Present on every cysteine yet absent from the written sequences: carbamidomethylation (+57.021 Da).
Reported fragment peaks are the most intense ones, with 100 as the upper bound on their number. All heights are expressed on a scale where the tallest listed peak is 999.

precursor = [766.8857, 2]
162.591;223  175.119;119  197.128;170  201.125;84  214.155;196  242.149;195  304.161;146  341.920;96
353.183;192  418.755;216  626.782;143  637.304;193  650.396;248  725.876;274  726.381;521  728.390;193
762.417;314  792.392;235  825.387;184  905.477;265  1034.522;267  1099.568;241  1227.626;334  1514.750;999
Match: QLQEELEM[Oxidation]LVER (99%)
Calculated monoisotopic mass: 1531.7552 Da; Precursor error: +1.1 ppm; Share of listed intensity explained: 43%; Bond coverage: 6 of 11; Observed mass: 1531.757 Da
Peak identities: y1+ at 175.119; a2+ at 214.155; b2+ at 242.149; y2+ at 304.161; b3-NH3+ at 353.183; y10-H2O++ at 637.304; y6-CH4SO+ at 728.390; y6+ at 792.392; y7+ at 905.477; y8+ at 1034.522; y9-CH4SO+ at 1099.568; y10-CH4SO+ at 1227.626

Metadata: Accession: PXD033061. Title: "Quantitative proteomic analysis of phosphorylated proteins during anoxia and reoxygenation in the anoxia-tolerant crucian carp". Sample from Carassius carassius. The sample: material: brain; extract: phosphopeptides (TiO2 enrichment). enzyme=trypsin. Data acquired on Q Exactive.